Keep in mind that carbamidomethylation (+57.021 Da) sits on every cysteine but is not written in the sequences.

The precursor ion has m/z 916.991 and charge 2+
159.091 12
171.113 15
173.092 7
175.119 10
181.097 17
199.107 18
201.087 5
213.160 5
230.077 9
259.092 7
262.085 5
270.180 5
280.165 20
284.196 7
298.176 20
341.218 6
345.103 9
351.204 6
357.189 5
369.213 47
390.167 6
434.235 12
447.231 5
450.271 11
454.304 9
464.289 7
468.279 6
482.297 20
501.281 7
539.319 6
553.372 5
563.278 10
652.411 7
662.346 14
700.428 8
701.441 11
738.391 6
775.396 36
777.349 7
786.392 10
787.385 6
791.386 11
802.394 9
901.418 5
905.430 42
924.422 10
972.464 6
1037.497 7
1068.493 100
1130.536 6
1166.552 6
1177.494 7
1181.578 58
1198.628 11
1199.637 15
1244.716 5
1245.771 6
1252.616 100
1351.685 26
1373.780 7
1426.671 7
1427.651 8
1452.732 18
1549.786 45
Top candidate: LGIPTVAIYNEVESTAR
P(correct): 0.99
Calculated mass: 1831.9680 Da
Cleavages seen: 13 of 16
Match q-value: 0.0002
Species: Aquifex aeolicus
Cleavage: one end was not made by the enzyme
Fragment matches: 175.119 is y1 +R, 434.235 is y4 +STA, 563.278 is y5 +E, 662.346 is y6 +V, 791.386 is y7 +E, 905.430 is y8 +N, 1068.493 is y9 +Y, 1181.578 is y10 +I, 1252.616 is y11 +A, 1351.685 is y12 +V, 1452.732 is y13 +T, 1549.786 is y14 +P, 775.396 is y14^2+, 171.113 is b2 +LG, 284.196 is b3 +I, 482.297 is b5 +PT, 464.289 is b5-H2O, 454.304 is a5, 173.092 is internal TA, 181.097 is internal PT-H2O, 199.107 is internal PT, 280.165 is internal PTV-H2O, 298.176 is internal PTV, 369.213 is internal GIPT

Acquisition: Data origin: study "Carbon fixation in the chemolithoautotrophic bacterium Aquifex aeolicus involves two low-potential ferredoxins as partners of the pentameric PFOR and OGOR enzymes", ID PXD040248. Source species: Aquifex aeolicus. Experimental condition: strain: VF5; material: cells; medium: SME mineral medium with thiosulfate under H2/CO2; time: late exponential phase; extract: total protein extract (5% SDS), S-Trap digestion. Cleaved with trypsin. Acquired on Q Exactive with HCD.